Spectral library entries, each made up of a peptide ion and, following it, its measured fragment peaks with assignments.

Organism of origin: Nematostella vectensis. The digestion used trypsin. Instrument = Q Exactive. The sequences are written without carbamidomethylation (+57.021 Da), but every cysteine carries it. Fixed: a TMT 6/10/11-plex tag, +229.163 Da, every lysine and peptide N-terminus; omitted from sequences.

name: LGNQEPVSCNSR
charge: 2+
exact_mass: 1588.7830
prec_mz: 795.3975
msms:
  - [102.055, 19, "immonium E"]
  - [112.087, 82, "immonium R-NH3"]
  - [115.086, 22]
  - [116.070, 20]
  - [133.043, 27, "immonium C(cam)"]
  - [138.055, 18]
  - [140.047, 128]
  - [158.092, 63, "y1-NH3"]
  - [158.136, 22]
  - [164.046, 18]
  - [168.065, 21]
  - [169.133, 44, "int PV-CO"]
  - [171.076, 29]
  - [175.118, 222, "y1"]
  - [176.159, 130]
  - [188.159, 95]
  - [197.128, 21, "int PV"]
  - [202.081, 22, "int NS"]
  - [229.165, 26]
  - [230.169, 765, "tag ion"]
  - [245.124, 40, "y2-NH3"]
  - [248.069, 51, "int SC"]
  - [262.150, 57, "y2"]
  - [266.078, 36]
  - [275.080, 27, "int CN"]
  - [284.088, 20]
  - [284.159, 35, "int PVS"]
  - [289.206, 21]
  - [307.104, 36]
  - [315.258, 221, "a1"]
  - [317.200, 29]
  - [343.253, 270, "b1"]
  - [359.166, 89, "y3-NH3"]
  - [359.211, 30]
  - [362.111, 43, "int SCN"]
  - [376.192, 38, "y3"]
  - [386.211, 33]
  - [400.274, 113, "b2"]
  - [417.300, 37]
  - [431.672, 26]
  - [434.738, 29]
  - [436.228, 21]
  - [442.922, 20]
  - [443.255, 21]
  - [449.144, 22, "int SCNS"]
  - [462.208, 18]
  - [486.322, 41, "a3"]
  - [491.164, 20]
  - [514.317, 150, "b3"]
  - [519.195, 31, "y4-NH3"]
  - [531.342, 56]
  - [536.223, 40, "y4"]
  - [556.302, 19]
  - [558.232, 21, "int PVSCN"]
  - [589.202, 30]
  - [606.228, 41, "y5-NH3"]
  - [614.380, 92, "a4"]
  - [616.299, 73]
  - [623.253, 91, "y5"]
  - [642.374, 182, "b4"]
  - [699.466, 31]
  - [729.431, 18]
  - [731.438, 25]
  - [743.422, 194, "a5"]
  - [749.891, 76]
  - [754.389, 39, "b5-NH3"]
  - [770.418, 18]
  - [771.417, 541, "b5"]
  - [774.387, 32]
  - [780.392, 26]
  - [801.364, 22, "y7-H2O"]
  - [802.355, 86, "y7-NH3"]
  - [814.416, 61]
  - [819.374, 550, "y7"]
  - [868.468, 58, "b6"]
  - [930.403, 29, "y8-H2O"]
  - [939.542, 81, "a7"]
  - [948.417, 106, "y8"]
  - [950.513, 19, "b7-NH3"]
  - [967.537, 145, "b7"]
  - [1026.577, 22, "a8"]
  - [1036.561, 31, "b8-H2O"]
  - [1054.569, 72, "b8"]
  - [1059.448, 33, "y9-NH3"]
  - [1076.476, 92, "y9"]
  - [1173.492, 30, "y10-NH3"]
  - [1190.518, 81, "y10"]
  - [1214.600, 28, "b9"]
  - [1229.526, 22, "y11-H2O"]
  - [1231.597, 34]
  - [1247.539, 413, "y11"]
  - [1326.747, 44]
  - [1328.638, 37, "b10"]
  - [1341.639, 19]
  - [1360.620, 157]
  - [1396.618, 20]
  - [1414.636, 124]
  - [1431.658, 265]
  - [1432.656, 999]
  - [1571.772, 191]
Assignment confidence: 0.99

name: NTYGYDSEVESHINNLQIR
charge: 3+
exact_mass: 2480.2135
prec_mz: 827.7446
msms:
  - [101.071, 30, "immonium Q"]
  - [102.055, 298, "immonium E"]
  - [110.071, 999, "immonium H"]
  - [112.087, 25, "immonium R-NH3"]
  - [116.070, 23]
  - [136.075, 350, "immonium Y"]
  - [140.047, 66]
  - [156.113, 21]
  - [158.092, 55, "y1-NH3"]
  - [171.076, 22]
  - [175.118, 309, "y1"]
  - [176.159, 35]
  - [179.092, 43]
  - [183.112, 20]
  - [185.055, 27, "int DS-H2O"]
  - [188.159, 19]
  - [189.086, 28, "int SE-CO"]
  - [193.096, 59, "int YG-CO"]
  - [197.103, 104, "int SH-CO"]
  - [199.071, 94, "int SE-H2O"]
  - [201.123, 35, "int EV-CO"]
  - [203.065, 36, "int DS"]
  - [207.087, 31, "int SH-H2O"]
  - [217.081, 97, "int SE"]
  - [221.091, 50, "int YG"]
  - [223.154, 103, "int HI-CO"]
  - [225.097, 200, "int SH"]
  - [229.092, 37, "int NN"]
  - [229.117, 67, "int EV"]
  - [230.169, 142, "tag ion"]
  - [232.140, 39]
  - [242.149, 28, "int LQ"]
  - [251.149, 52, "int HI"]
  - [271.175, 40, "y2-NH3"]
  - [279.096, 61, "int YD"]
  - [288.202, 73, "y2"]
  - [307.104, 26]
  - [308.136, 21]
  - [314.097, 46, "int DSE-H2O"]
  - [316.149, 26, "int SEV"]
  - [316.217, 29, "a1"]
  - [332.107, 30, "int DSE"]
  - [336.117, 40, "int GYD"]
  - [336.131, 23, "int ESH-H2O"]
  - [338.181, 46, "int SHI"]
  - [342.176, 57, "int INN"]
  - [344.212, 127, "b1"]
  - [348.117, 26]
  - [354.139, 44, "int ESH"]
  - [381.223, 23]
  - [399.233, 29, "y3-NH3"]
  - [405.139, 22]
  - [416.260, 96, "y3"]
  - [445.259, 166, "b2"]
  - [453.206, 33, "int VESH"]
  - [470.234, 26, "int NNLQ"]
  - [499.179, 19, "int YGYD"]
  - [529.344, 80, "y4"]
  - [580.326, 51, "a3"]
  - [608.322, 246, "b3"]
  - [626.360, 46, "y5-NH3"]
  - [643.386, 110, "y5"]
  - [665.343, 399, "b4"]
  - [740.401, 62, "y6-NH3"]
  - [757.428, 663, "y6"]
  - [768.397, 57]
  - [800.411, 70]
  - [853.486, 40, "y7-NH3"]
  - [870.512, 529, "y7"]
  - [881.483, 32]
  - [915.417, 21]
  - [925.422, 25, "b6-H2O"]
  - [943.432, 448, "b6"]
  - [990.544, 24, "y8-NH3"]
  - [1002.469, 33, "a7"]
  - [1007.570, 340, "y8"]
  - [1012.453, 128, "b7-H2O"]
  - [1030.464, 230, "b7"]
  - [1076.594, 38, "y9-H2O"]
  - [1094.603, 313, "y9"]
  - [1131.513, 84, "a8"]
  - [1141.496, 104, "b8-H2O"]
  - [1159.506, 456, "b8"]
  - [1205.635, 57, "y10-H2O"]
  - [1223.645, 241, "y10"]
  - [1230.585, 20, "a9"]
  - [1258.574, 116, "b9"]
  - [1322.711, 86, "y11"]
  - [1387.617, 108, "b10"]
  - [1451.755, 19, "y12"]
  - [1456.637, 62, "b11-H2O"]
  - [1474.647, 86, "b11"]
  - [1565.697, 19]
  - [1583.710, 37, "a12"]
  - [1593.694, 45, "b12-H2O"]
  - [1611.707, 31, "b12"]
  - [1724.791, 23, "b13"]
  - [1838.833, 24, "b14"]
  - [1952.873, 26, "b15"]
  - [2464.188, 44]
Assignment confidence: 0.99

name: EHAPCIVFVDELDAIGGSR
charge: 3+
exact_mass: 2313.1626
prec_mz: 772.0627
msms:
  - [102.054, 16, "immonium E"]
  - [110.071, 13, "immonium H"]
  - [112.087, 12, "immonium R-NH3"]
  - [115.086, 42]
  - [120.080, 147, "immonium F"]
  - [133.043, 15, "immonium C(cam)"]
  - [136.075, 15]
  - [167.081, 30]
  - [169.096, 13, "int AP"]
  - [175.118, 84, "y1"]
  - [185.164, 14, "int IV-CO"]
  - [213.159, 11, "int IV"]
  - [215.102, 13, "int VD"]
  - [219.148, 96, "int VF-CO"]
  - [230.095, 79, "int PC-CO"]
  - [230.169, 46, "tag ion"]
  - [234.641, 12]
  - [245.076, 45, "int DE"]
  - [247.143, 50, "int VF"]
  - [258.090, 112, "int PC"]
  - [262.150, 11, "y2"]
  - [280.164, 24]
  - [300.154, 16, "int LDA"]
  - [302.145, 12, "y3-NH3"]
  - [319.171, 26, "y3"]
  - [329.126, 17, "int APC"]
  - [331.216, 14, "a1"]
  - [341.196, 28]
  - [343.178, 52]
  - [344.144, 22, "int VDE"]
  - [358.159, 23, "int DEL"]
  - [359.211, 51, "b1"]
  - [362.169, 22, "int FVD"]
  - [366.692, 12]
  - [371.173, 79, "int PCI"]
  - [376.192, 115, "y4"]
  - [376.274, 25]
  - [412.197, 27]
  - [442.246, 12]
  - [468.276, 20, "a2"]
  - [468.740, 19]
  - [472.249, 14, "y5-NH3"]
  - [473.185, 14, "int DELD"]
  - [489.276, 60, "y5"]
  - [496.270, 216, "b2"]
  - [539.312, 52, "a3"]
  - [543.285, 15, "y6-NH3"]
  - [544.223, 13]
  - [560.313, 332, "y6"]
  - [567.306, 535, "b3"]
  - [664.359, 97, "b4"]
  - [675.338, 159, "y7"]
  - [733.380, 354]
  - [788.421, 105, "y8"]
  - [796.394, 347, "a5"]
  - [807.363, 12]
  - [818.469, 71]
  - [824.389, 999, "b5"]
  - [846.464, 218]
  - [899.456, 33, "y9-H2O"]
  - [909.478, 414, "a6"]
  - [917.465, 144, "y9"]
  - [937.473, 497, "b6"]
  - [1008.545, 89, "a7"]
  - [1014.476, 10, "y10-H2O"]
  - [1032.490, 265, "y10"]
  - [1036.541, 326, "b7"]
  - [1113.542, 10, "y11-H2O"]
  - [1131.558, 191, "y11"]
  - [1155.610, 25, "a8"]
  - [1183.608, 55, "b8"]
  - [1260.610, 12, "y12-H2O"]
  - [1278.626, 220, "y12"]
  - [1377.695, 78, "y13"]
  - [1386.606, 11]
  - [1397.702, 22, "b10"]
  - [1490.767, 13, "y14"]
Assignment confidence: 0.99